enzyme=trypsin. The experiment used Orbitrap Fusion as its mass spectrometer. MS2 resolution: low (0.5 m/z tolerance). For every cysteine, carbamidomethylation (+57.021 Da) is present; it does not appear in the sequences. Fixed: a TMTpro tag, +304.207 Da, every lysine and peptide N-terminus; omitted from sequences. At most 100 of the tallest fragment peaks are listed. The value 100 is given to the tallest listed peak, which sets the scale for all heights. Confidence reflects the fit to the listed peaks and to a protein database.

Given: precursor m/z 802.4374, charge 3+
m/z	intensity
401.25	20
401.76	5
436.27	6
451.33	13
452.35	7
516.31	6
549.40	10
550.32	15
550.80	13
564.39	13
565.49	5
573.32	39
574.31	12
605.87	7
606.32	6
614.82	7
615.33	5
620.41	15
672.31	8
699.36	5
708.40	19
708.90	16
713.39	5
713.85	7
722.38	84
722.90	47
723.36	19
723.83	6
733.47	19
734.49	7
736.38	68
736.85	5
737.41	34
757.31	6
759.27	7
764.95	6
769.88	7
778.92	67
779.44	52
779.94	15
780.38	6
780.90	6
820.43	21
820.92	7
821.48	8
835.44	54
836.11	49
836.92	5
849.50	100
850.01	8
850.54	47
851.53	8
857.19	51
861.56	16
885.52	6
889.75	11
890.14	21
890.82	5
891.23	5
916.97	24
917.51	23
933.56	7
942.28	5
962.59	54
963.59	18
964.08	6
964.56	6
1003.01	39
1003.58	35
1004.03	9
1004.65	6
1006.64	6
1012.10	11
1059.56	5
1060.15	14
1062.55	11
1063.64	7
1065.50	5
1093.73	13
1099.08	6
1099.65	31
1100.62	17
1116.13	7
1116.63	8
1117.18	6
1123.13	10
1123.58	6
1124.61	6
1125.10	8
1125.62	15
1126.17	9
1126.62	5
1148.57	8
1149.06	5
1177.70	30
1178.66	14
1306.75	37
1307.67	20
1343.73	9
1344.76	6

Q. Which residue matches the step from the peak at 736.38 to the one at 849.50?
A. Peak-to-peak difference 113.12; matches leucine or isoleucine (L/I), residue mass 113.08.

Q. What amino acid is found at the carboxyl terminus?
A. Arginine, i.e. R.

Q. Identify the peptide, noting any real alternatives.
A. MLALSLEDEHLLYGDIIR
Estimated confidence: 99%

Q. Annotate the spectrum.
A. 849.50: y7 | 722.38: b10++ | 736.38: y6 | 778.92: b11++ | 835.44: b12++ | 962.59: y8 | 573.32: y5 | 1003.01: b15++ | 1306.75: b9 | 1099.65: y9 | 1177.70: b8 | 916.97: b13++ | 820.43: b5 | 1307.67: b9 isotope | 401.25: y3 | 733.47: b4 | 963.59: y8 isotope | 1100.62: y9 isotope | 550.32: y9++ | 620.41: b3 | 1178.66: b8 isotope | 574.31: y5 isotope | 1062.55: b7 | 549.40: b2 | 1343.73: y11 | 672.31: y11++ | 614.82: y10++ | 1116.13: b17++ | 933.56: b6 | 1063.64: b7 isotope | 734.49: b4 isotope | 1344.76: y11 isotope | 436.27: b1 | 516.31: y4 | 1059.56: b16++ | 736.85: y12++

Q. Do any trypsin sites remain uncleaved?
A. No missed cleavages.

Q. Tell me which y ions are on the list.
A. y3, y4, y5, y6, y7, y8, y9, y10, y11 and y12.

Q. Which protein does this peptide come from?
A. Hexosyltransferase (B3GALNT1, F6UCJ0), residues 128 to 145.